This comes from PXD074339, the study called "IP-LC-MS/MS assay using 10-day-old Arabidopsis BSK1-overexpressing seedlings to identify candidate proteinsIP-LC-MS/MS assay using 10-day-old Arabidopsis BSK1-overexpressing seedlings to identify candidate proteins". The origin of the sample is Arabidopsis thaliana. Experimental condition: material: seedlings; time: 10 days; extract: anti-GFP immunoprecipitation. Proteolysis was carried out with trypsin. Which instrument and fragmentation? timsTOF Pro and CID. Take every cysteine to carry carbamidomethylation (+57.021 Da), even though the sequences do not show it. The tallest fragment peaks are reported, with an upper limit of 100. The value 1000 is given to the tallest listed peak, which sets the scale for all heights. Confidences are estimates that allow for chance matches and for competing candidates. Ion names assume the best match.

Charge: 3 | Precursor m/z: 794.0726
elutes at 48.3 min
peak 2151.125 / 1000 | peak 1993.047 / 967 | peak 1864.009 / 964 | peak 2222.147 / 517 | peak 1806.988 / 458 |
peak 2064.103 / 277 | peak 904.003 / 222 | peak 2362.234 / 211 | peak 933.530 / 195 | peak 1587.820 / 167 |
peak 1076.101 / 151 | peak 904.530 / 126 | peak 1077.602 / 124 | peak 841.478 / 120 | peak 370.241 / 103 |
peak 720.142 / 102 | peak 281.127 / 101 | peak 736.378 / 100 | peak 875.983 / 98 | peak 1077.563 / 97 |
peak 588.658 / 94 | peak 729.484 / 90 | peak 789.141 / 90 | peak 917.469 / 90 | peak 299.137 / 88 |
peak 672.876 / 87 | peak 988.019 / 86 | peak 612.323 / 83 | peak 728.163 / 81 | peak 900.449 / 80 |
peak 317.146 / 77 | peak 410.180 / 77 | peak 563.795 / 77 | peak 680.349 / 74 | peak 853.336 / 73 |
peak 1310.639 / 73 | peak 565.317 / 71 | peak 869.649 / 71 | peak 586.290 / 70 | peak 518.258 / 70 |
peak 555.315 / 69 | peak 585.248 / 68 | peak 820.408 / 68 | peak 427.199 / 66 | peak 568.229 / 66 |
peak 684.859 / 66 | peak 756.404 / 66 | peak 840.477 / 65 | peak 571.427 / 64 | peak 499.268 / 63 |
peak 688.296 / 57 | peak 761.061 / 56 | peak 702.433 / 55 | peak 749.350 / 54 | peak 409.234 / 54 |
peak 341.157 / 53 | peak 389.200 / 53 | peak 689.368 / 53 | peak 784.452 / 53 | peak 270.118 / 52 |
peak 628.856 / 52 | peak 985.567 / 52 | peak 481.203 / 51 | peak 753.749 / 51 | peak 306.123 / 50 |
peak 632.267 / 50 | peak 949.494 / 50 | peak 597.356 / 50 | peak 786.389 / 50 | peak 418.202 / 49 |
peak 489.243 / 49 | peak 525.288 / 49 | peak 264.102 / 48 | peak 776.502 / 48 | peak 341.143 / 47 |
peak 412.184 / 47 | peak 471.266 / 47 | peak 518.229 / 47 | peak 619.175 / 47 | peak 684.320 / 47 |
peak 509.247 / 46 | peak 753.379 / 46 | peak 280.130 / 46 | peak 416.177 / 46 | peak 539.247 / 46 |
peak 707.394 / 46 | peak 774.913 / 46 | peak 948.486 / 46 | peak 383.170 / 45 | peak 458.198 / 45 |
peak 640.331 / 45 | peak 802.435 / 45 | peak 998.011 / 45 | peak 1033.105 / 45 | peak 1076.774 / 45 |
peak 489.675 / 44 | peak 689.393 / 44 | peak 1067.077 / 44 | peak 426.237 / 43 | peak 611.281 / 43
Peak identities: none
Candidates, best first: no peptide assigned